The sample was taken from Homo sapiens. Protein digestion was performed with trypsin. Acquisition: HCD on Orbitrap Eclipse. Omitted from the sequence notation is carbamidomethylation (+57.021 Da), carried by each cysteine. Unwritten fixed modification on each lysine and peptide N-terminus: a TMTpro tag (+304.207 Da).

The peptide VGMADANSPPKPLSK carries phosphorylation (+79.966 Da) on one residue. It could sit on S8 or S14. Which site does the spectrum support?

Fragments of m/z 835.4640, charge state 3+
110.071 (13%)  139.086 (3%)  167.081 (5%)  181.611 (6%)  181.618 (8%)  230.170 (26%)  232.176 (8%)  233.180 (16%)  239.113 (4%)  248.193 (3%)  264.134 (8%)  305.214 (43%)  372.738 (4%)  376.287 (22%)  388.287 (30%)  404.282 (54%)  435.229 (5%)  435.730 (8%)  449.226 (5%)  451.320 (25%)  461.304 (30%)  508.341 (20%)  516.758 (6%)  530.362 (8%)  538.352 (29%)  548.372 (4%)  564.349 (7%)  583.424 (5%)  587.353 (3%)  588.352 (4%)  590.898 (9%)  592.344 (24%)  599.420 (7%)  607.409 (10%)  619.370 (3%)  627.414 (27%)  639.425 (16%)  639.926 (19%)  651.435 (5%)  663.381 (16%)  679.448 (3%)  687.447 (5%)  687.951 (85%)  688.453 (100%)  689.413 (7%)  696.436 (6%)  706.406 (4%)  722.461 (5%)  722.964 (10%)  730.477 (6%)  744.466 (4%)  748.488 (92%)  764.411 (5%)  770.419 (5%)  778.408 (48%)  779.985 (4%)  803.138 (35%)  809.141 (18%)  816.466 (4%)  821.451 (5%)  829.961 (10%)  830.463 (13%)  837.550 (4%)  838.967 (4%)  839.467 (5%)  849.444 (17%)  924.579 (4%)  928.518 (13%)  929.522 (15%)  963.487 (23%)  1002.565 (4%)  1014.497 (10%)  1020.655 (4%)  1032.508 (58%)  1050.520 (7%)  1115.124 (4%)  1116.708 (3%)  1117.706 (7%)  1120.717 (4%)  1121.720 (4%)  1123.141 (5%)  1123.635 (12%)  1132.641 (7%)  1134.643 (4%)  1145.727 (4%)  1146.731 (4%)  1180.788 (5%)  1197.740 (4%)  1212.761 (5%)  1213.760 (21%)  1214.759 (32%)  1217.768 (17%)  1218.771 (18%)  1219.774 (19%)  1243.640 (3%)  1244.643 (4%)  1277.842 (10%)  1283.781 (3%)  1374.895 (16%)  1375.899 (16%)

Site = S8; peptide = VGMADANS(ph)PPKPLSK. Putting the modification on S8 matches y2 at 538.352, y7 2+ at 687.951 and y4 at 748.488; putting it on S14 does not.

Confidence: confident, 99%
What each peak is: [(305.214, "whole tag"), (376.287, "a1"), (404.282, "b1"), (451.320, "y1"), (461.304, "b2"), (530.362, "int. PK"), (538.352, "y2"), (564.349, "a3"), (590.898, "y5 2+"), (592.344, "b3"), (627.414, "int. PPK"), (639.425, "y6 2+"), (639.926, "y6 2+ iso1"), (651.435, "y3"), (663.381, "b4"), (687.951, "y7 2+"), (688.453, "y7 2+ iso1"), (722.461, "y8-H3PO4 2+"), (730.477, "y4-H2O"), (748.488, "y4"), (778.408, "b5"), (821.451, "a6"), (829.961, "b11-H3PO4 2+"), (830.463, "b11-H3PO4 2+ iso1"), (837.550, "int. PPKPL"), (849.444, "b6"), (924.579, "int. PPKPLS"), (963.487, "b7"), (1032.508, "b8-H3PO4"), (1180.788, "y5"), (1277.842, "y6"), (1374.895, "y7"), (1375.899, "y7 iso1")]